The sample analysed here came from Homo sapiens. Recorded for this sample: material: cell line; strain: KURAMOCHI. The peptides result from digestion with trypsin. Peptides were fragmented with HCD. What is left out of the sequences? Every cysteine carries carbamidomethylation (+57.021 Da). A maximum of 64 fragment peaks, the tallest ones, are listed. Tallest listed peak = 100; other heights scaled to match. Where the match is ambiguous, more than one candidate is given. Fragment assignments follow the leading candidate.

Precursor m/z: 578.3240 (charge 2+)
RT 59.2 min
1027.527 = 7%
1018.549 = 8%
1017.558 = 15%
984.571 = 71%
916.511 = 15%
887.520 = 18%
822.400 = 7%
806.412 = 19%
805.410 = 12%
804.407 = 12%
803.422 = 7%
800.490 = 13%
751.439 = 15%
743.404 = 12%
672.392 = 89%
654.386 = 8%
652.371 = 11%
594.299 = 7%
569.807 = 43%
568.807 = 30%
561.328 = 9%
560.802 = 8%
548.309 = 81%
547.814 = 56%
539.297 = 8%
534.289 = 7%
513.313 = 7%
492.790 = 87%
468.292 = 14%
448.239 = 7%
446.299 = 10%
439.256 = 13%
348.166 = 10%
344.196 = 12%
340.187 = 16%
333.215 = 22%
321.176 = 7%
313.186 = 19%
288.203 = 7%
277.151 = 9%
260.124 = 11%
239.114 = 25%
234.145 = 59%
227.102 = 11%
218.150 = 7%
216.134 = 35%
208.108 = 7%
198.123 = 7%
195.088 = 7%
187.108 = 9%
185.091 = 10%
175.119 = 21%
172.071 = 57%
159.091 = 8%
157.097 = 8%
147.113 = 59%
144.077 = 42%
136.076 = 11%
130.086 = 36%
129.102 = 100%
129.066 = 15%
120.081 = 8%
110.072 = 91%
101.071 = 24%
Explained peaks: 147.113 (y1), 234.145 (y2), 333.215 (y3), 446.299 (y4), 672.392 (y6), 800.490 (y7), 887.520 (y8), 984.571 (y9), 492.790 (y9 2+), 172.071 (b1), 129.102 (y1-H2O), 130.086 (y1-NH3), 216.134 (y2-H2O), 654.386 (y6-H2O), 806.412 (b7-NH3), 144.077 (a1), 569.807 (prec-NH3 2+), 157.097 (int(PS-CO)), 185.091 (int(PS)), 187.108 (int(VS)), 227.102 (int(PE)), 313.186 (int(PSK)), 340.187 (int(PEI)), 439.256 (int(PEIV)), 652.371 (int(PSKPEI)), 101.071 (imm. Q)
Candidate: [Carbamyl]-QPSKPEIVSK
Conf.: very high
Lower-ranked matches: none close
Modifications: carbamylation on the N-terminus
Mass error: +3.4 ppm
Explained intensity: 59%
Order not shown by the fragments: P5-E6